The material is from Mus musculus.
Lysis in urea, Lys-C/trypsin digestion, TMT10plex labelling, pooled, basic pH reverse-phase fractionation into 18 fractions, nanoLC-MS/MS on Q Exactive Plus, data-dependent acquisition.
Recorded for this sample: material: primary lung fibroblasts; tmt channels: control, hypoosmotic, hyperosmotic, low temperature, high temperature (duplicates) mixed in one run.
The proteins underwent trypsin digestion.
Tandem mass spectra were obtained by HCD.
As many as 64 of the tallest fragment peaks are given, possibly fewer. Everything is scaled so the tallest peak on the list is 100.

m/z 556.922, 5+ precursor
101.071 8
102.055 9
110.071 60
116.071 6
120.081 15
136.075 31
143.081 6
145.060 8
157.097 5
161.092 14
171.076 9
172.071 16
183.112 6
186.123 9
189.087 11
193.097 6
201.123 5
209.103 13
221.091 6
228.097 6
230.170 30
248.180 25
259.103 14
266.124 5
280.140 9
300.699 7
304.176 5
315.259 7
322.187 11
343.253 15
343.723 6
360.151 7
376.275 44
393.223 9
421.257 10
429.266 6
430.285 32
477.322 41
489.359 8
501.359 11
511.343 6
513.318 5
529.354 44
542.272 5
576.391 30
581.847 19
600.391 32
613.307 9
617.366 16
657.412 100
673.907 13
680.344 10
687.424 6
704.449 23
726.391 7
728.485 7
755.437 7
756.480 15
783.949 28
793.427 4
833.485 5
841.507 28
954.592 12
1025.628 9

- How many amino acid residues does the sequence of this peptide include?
  Residues: 23.

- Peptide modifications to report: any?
  Yes, modified as follows: a TMT 6/10/11-plex tag on the N-terminus and a TMT 6/10/11-plex tag on K23.

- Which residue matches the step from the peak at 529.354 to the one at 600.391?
  Delta = 71.037; match: alanine (A) (residue mass 71.037).

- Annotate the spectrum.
  y1 +K[+229.1629] 376.28
y2 +T 477.32
y3 +V 576.39
y4 +Q 704.45
y5 +H 841.51
y5++ 421.26
y6 +I 954.59
y7 +A 1025.63
y7++ 513.32
y8++ +H 581.85
y9++ +A 617.37
y10++ +L 673.91
y11++ +Y 755.44
y12++ +G 783.95
y13++ +V 833.49
b1 +[+229.1629]-I 343.25
b2 +S 430.29
b3 +V 529.35
b4 +A 600.39
b5 +G 657.41
b6 +V 756.48
y4-NH3 687.42
y4-H2O++ 343.72
b3-H2O 511.34
a1 315.26
a3 501.36
a6 728.49
internal SG 145.06
internal GV 157.10
internal TS-CO 161.09
internal TS-H2O 171.08
internal GN 172.07
internal VT-H2O 183.11
internal TS 189.09
internal GY-CO 193.10
internal VT 201.12
internal AH 209.10
internal GY 221.09
internal SGN 259.10
internal HQ 266.12
internal AHA 280.14
internal LAH 322.19
internal TSGN 360.15
internal LAHA 393.22
imm(Q) 101.07
imm(H) 110.07
imm(Y) 136.08
tag ion 230.17

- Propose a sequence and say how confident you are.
  [+229.1629]-ISVAGVTSGNVGYLAHAIHQVTK[+229.1629] (very high)

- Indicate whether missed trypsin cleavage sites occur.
  None.

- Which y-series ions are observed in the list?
  y1, y2, y3, y4, y5, y6, y7, y8, y9, y10, y11, y12 and y13.